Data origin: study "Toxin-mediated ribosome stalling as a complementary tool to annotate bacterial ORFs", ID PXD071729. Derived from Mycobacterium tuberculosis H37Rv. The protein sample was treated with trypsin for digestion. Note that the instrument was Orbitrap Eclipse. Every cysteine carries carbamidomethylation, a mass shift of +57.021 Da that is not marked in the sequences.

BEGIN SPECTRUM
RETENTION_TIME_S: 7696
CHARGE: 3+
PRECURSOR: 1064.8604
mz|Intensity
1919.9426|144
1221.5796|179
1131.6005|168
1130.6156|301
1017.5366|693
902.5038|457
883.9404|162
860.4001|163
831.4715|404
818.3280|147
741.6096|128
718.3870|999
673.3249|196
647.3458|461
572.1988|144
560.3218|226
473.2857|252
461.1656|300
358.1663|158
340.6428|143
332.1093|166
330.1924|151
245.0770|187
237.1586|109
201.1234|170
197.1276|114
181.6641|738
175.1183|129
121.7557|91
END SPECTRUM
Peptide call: LSEDFVALEDLLQPTM[+15.9949]DEIDAIASSGGLAR [probable, 90%]
Molecular formula: C137H222N34O51S; Calculated mass: 3191.5544 Da; Error: +1.6 ppm; Intensity explained: 63%; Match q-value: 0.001; Protein match: Replicative DNA helicase DnaB (dnaB, P9WMR3); Location: 171-200
Identified fragments:
175.12	y1
473.29	y5
560.32	y6
647.35	y7
718.39	y8
831.47	y9
902.50	y10
1017.54	y11
1130.62	y12
860.40	y17++
201.12	b2
673.32	b6-H2O
245.08	int(ED)
332.11	int(SED)